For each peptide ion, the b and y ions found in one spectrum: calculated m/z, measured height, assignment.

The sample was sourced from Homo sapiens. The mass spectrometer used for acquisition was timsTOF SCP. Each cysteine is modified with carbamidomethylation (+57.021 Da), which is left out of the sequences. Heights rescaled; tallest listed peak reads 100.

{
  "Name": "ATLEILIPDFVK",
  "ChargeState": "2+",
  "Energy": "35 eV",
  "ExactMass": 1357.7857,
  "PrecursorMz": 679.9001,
  "m_z": [286.176,415.219,528.303,605.329,718.413,831.497,944.582,1073.624],
  "rel": [77,47,39,48,100,64,27,25],
  "ann": ["b3","b4","b5","y5","y6","y7","y8","y9"]
}

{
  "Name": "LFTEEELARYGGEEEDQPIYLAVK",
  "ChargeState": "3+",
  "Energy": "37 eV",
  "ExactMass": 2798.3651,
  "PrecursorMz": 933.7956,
  "m_z": [261.160,362.207,430.302,466.284,523.798,545.282,588.319,593.366,620.293,626.814,652.840,655.325,749.335,774.383,803.503,812.878,862.419,877.399,931.561,933.456,933.965,969.484,998.942,1026.026,1046.588,1089.557,1090.547,1155.068,1219.590],
  "rel": [43,49,60,71,100,66,15,57,43,58,68,78,89,38,74,57,16,51,70,60,71,59,54,76,23,46,63,76,56],
  "ann": ["b2","b3","y4","y8^2+","y9^2+","b9^2+","y10^2+","y5","b5","b10^2+","y11^2+","b11^2+","b6","y14^2+","y7","b14^2+","b7","b15^2+","y8","b8","y16^2+","y17^2+","b17^2+","y18^2+","y9","b9","y19^2+","y20^2+","y21^2+"]
}

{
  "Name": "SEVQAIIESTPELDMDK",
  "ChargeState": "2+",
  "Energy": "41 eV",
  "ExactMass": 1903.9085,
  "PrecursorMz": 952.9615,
  "m_z": [217.082,316.150,393.180,444.209,508.207,515.246,621.291,628.330,741.414,847.387,870.457,948.434,1035.466,1058.536,1164.509,1277.593,1390.677],
  "rel": [37,42,28,80,26,100,30,32,22,27,22,32,33,18,20,23,18],
  "ann": ["b2","b3","y3","b4","y4","b5","y5","b6","b7","y7","b8","y8","y9","b10","y10","y11","y12"]
}